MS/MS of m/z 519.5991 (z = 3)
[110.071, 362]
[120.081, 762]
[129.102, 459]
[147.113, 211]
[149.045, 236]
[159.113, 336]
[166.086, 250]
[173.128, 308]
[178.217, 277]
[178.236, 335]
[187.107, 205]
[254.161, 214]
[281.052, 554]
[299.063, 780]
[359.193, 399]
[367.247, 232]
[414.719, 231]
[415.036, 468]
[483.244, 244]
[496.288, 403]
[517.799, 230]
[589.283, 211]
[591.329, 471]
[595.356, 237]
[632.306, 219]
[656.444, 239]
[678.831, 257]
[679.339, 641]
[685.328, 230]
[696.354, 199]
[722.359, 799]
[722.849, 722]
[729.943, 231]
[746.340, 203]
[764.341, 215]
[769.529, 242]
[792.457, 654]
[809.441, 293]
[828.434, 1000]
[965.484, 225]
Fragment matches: y1 +K 147.113 | y3 +PD 359.193 | y5 +C(+57.02)L 632.306 | y7 +PV 828.434 | y7^2 414.719 | y8 +H 965.484 | y8^2 483.244 | y11^2 +DYI 678.831 | y12^2 +S 722.359 | y1-18 129.102 | a2 173.128 | imm(H) 110.071
Putative peptide: LSDYIHPVC(+57.02)LPDK
Posterior probability: 0.99
PTMs: carbamidomethylation on C9 | Elemental formula: C70H109N17O21S | Matched intensity: 32% | Bonds covered: 7 of 12 | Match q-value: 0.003 | Organism: Bos taurus | Measured neutral mass: 1555.775 Da | Order taken from the database: D3-I5, P7-V8, C9-L10, P11-D12

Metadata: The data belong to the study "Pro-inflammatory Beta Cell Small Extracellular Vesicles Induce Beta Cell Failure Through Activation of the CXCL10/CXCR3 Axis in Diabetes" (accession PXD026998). The sample originates from Mus musculus. Conditions of this sample: strain: MIN6; material: small extracellular vesicles from beta cells. Digestion of the proteins employed trypsin. These are HCD spectra acquired on Orbitrap Fusion Lumos.